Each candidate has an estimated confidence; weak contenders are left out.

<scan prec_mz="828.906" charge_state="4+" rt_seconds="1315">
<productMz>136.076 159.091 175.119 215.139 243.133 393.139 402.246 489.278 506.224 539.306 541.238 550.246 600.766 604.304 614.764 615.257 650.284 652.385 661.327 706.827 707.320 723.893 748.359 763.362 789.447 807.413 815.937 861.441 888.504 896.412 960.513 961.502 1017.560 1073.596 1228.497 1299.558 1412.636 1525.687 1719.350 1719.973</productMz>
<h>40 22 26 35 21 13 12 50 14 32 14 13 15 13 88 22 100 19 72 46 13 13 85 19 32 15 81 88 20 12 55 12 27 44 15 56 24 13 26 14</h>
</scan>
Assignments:
175.119: y1 +R
402.246: y3 +NL
539.306: y4 +H
652.385: y5 +I
789.447: y6 +H
1017.560: y8 +EV
723.893: y12^2
815.937: y14^2 +PS
243.133: b2 +EI
748.359: b6
861.441: b7 +I
215.139: a2
393.139: int. YND
506.224: int. LYND
136.076: Imm-Y
159.091: Imm-W
Suggested sequence: EILYNDIYNWDNEPSTNTLEVHIHNLR [0.90]
Modifications: none; Molecular formula: C147H218N40O48; Monoisotopic mass: 3311.5847 Da; Share of listed intensity explained: 42%; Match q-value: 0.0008; Protein: Transcriptional regulatory protein BasR (basR, P30843)

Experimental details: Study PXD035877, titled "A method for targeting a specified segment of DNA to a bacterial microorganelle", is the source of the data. Taxonomy: Escherichia coli. The study repurposes the Citrobacter freundii propanediol utilisation (Pdu) microcompartment, expressed in Escherichia coli, to package a specified DNA segment via an engineered LacI repressor targeted into the shell lumen. Twin-Strep-tagged microcompartments were affinity-purified, separated by SDS-PAGE, and selected gel bands were analysed by mass spectrometry to identify shell proteins and the PduD(1-18)-LacI-EGFP fusion. Experimental condition: strain: JW0336 (Keio collection, lacI deletion); material: affinity-purified Pdu microcompartments; treatment: L-arabinose induction; dose: 0.4% L-arabinose; time: 1 h induction; medium: M9 minimal medium with 0.2% glucose; extract: SDS-PAGE gel band tryptic digest; method: nanoLC C18, solariX XR FT-ICR, HCD MS/MS. The protease here was trypsin. Frag. method: HCD.